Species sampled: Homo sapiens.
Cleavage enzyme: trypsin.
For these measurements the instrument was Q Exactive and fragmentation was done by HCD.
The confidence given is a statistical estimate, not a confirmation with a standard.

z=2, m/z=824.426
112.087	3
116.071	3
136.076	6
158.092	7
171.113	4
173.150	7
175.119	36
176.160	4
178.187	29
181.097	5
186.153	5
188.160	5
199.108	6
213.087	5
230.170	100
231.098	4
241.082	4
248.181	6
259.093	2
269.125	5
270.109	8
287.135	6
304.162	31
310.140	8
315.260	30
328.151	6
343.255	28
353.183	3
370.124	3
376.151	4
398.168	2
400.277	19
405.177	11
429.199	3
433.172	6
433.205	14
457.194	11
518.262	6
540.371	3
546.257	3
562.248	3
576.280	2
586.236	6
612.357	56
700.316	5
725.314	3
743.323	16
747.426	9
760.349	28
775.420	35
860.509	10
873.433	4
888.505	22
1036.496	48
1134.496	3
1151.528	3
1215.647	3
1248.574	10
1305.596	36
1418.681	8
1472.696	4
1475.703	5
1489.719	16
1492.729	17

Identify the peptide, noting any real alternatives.
[TMT6plex]-IGPDYIPTEEER
Match confidence: 0.99

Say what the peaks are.
y1 = 175.119, y2 = 304.162, y3 = 433.205, y4 = 562.248, y6 = 760.349, y7 = 873.433, y8 = 1036.496, y9 = 1151.528, y10 = 1248.574, y11 = 1305.596, b1 = 343.255, b2 = 400.277, b4 = 612.357, b5 = 775.420, b6 = 888.505, b9 = 1215.647, y1-NH3 = 158.092, y2-NH3 = 287.135, y6-NH3 = 743.323, y9-NH3 = 1134.496, a1 = 315.260, a5 = 747.426, a6 = 860.509, int(PT-CO) = 171.113, int(PT-H2O) = 181.097, int(PT) = 199.108, int(PD) = 213.087, int(TE) = 231.098, int(EE-H2O) = 241.082, int(EE) = 259.093, int(GPD) = 270.109, int(PTE-H2O) = 310.140, int(PTE) = 328.151, int(PDY) = 376.151, int(GPDY) = 433.172, int(PTEE) = 457.194, int(PTEEE) = 586.236, immonium R-NH3 = 112.087, immonium Y = 136.076, whole tag = 230.170

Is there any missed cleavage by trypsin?
No missed sites.

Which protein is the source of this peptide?
OCIA domain-containing protein 1 (OCIAD1, Q9NX40), residues 21 to 32.

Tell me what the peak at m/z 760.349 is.
What appears at m/z 760.349 is y6, namely the last 6 residues (PTEEER), charge 1+.